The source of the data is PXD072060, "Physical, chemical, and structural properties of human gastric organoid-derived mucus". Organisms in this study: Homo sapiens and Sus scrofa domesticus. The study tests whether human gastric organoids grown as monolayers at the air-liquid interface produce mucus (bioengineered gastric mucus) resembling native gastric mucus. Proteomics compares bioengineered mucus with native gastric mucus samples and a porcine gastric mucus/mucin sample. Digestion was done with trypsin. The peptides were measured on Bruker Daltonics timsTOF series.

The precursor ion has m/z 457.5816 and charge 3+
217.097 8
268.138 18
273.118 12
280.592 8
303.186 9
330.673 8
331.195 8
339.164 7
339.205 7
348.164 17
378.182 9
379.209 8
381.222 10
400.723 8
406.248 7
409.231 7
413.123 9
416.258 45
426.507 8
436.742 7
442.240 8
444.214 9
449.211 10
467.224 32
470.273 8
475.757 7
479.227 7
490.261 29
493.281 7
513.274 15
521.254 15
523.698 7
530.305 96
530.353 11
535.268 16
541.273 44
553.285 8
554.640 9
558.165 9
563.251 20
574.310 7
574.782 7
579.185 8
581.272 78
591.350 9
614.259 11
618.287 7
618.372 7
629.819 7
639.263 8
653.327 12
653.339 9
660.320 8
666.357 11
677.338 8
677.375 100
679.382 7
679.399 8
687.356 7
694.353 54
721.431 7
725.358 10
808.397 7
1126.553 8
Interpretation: HVETNLFNIQR
Estimated confidence: secure
Modifications: none
Formula: C60H95N19O18
Calculated mass: 1369.7102 Da
Mass error: +9.3 ppm
Explained intensity: 50%
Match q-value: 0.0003
From protein: Villin-like protein (VILL, O15195)
Position in protein: 126-136
Observed mass: 1369.723 Da
Fragment matches: 416.258 -> y3+, 530.305 -> y4+, 677.375 -> y5+, 467.224 -> b4+, 581.272 -> b5+, 694.353 -> b6+, 513.274 -> y4-NH3+, 330.673 -> y5-NH3++, 348.164 -> b3-H2O+, 449.211 -> b4-H2O+, 563.251 -> b5-H2O+, 339.164 -> b6-NH3++, 666.357 -> a6+